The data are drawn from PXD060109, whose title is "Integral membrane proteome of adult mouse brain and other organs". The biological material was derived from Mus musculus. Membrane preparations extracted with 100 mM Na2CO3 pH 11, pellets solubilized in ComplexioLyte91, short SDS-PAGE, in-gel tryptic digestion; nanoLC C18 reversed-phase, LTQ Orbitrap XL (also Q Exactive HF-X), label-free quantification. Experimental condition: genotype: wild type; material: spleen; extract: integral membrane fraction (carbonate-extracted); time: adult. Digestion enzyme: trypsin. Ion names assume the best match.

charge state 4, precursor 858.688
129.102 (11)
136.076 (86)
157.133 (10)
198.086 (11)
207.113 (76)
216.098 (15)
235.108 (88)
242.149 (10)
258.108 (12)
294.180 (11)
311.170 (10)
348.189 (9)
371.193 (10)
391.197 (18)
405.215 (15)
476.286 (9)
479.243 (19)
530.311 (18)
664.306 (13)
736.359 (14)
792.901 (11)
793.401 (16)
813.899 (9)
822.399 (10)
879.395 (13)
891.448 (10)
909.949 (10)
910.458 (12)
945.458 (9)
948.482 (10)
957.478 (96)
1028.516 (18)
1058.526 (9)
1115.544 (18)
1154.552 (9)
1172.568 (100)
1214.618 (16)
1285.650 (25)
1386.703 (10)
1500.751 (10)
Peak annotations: 294.180 is y2 +FK, 530.311 is y4 +HV, 957.478 is y8, 479.243 is y8++, 1028.516 is y9 +A, 1115.544 is y10 +S, 1172.568 is y11 +G, 1285.650 is y12 +I, 1386.703 is y13 +T, 1500.751 is y14 +N, 235.108 is b2 +YA, 348.189 is b3 +I, 405.215 is b4 +G, 909.949 is b17++, 129.102 is y1-H2O, 1154.552 is y11-H2O, 207.113 is a2, 198.086 is int NT-H2O, 216.098 is int NT, 242.149 is int LQ, 258.108 is int QE, 371.193 is int LQE, 664.306 is int PSQDHV, 136.076 is immonium Y, 910.458 is b17++ isotope
Hits:
1. YAIGVGDAFREPTALQELNTIGSAPSQDHVFK | very likely, 90%
Backbone bonds with an ion: 13 of 31
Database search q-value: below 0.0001
Observed mass: 3430.723 Da
Residues whose order the peaks leave open: Y1-A2, V5-E17, P25-D28, H29-V30, F31-K32